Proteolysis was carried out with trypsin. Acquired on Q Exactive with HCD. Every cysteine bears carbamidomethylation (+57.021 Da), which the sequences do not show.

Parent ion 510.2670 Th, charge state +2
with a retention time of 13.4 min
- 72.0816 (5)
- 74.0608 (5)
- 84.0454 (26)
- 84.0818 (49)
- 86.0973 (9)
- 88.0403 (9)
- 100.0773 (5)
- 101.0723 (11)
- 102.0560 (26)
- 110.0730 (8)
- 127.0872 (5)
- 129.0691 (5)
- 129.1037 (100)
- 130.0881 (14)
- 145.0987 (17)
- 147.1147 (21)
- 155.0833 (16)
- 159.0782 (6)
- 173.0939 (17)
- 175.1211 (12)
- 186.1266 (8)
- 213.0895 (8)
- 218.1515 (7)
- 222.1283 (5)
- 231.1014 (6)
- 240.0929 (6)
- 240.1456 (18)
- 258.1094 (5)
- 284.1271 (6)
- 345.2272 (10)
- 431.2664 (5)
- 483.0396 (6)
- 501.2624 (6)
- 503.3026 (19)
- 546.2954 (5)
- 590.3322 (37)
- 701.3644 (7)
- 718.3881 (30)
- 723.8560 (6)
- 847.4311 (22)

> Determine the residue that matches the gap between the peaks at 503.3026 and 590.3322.
A residue mass of 87.0320, that of serine (S), matches the observed gap of 87.0296.

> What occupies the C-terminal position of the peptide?
Arginine, i.e. R.

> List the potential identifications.
ATEQSGTGIR [very strong]

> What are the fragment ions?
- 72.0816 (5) none
- 74.0608 (5) T immonium
- 84.0454 (26) E-H2O immonium
- 84.0818 (49) none
- 86.0973 (9) L/I immonium
- 88.0403 (9) none
- 100.0773 (5) none
- 101.0723 (11) Q immonium
- 102.0560 (26) E immonium
- 110.0730 (8) none
- 127.0872 (5) none
- 129.0691 (5) none
- 129.1037 (100) none
- 130.0881 (14) none
- 145.0987 (17) a2
- 147.1147 (21) none
- 155.0833 (16) b2-H2O
- 159.0782 (6) none
- 173.0939 (17) b2
- 175.1211 (12) y1
- 186.1266 (8) none
- 213.0895 (8) none
- 218.1515 (7) none
- 222.1283 (5) none
- 231.1014 (6) none
- 240.0929 (6) none
- 240.1456 (18) none
- 258.1094 (5) none
- 284.1271 (6) b3-H2O
- 345.2272 (10) y3
- 431.2664 (5) none
- 483.0396 (6) none
- 501.2624 (6) parent-H2O^2
- 503.3026 (19) y5
- 546.2954 (5) none
- 590.3322 (37) y6
- 701.3644 (7) y7-NH3
- 718.3881 (30) y7
- 723.8560 (6) none
- 847.4311 (22) y8

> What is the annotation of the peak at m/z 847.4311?
The ion y8 gives the peak at m/z 847.4311; it corresponds to the last 8 residues (EQSGTGIR), charge 1+.

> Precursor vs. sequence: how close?
The error is +14.8 ppm, given a calculated m/z of 510.2594.

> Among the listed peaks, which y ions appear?
y1, y3, y5, y6, y7 and y8.